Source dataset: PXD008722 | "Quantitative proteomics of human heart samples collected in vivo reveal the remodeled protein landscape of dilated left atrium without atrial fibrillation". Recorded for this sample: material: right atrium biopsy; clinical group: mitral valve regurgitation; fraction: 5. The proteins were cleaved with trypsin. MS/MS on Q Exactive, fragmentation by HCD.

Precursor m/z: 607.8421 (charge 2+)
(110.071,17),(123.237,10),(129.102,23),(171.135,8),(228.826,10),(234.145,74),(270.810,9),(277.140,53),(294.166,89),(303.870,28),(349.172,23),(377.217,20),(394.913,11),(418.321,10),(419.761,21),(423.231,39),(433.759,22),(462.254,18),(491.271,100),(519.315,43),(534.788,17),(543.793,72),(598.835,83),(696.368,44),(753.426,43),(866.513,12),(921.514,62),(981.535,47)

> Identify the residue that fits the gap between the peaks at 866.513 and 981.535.
The spacing of 115.022 matches aspartate (D), whose residue mass is 115.027.

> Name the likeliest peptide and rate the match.
HRPKPHLDSK (0.99)

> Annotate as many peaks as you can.
234.145 is y2, 349.172 is y3, 462.254 is y4, 696.368 is y6, 921.514 is y8, 294.166 is b2, 519.315 is b4, 753.426 is b6, 377.217 is b6 2+, 866.513 is b7, 433.759 is b7 2+, 981.535 is b8, 491.271 is b8 2+, 534.788 is b9 2+, 129.102 is y1-H2O, 277.140 is b2-NH3, 598.835 is prec-H2O 2+, 110.071 is imm. H

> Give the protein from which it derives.
Spermatogenesis-associated protein 20 (SPATA20, Q8TB22), residues 494 to 503.

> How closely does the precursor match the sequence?
The theoretical value, m/z 607.8413, yields a relative error of +1.4 ppm.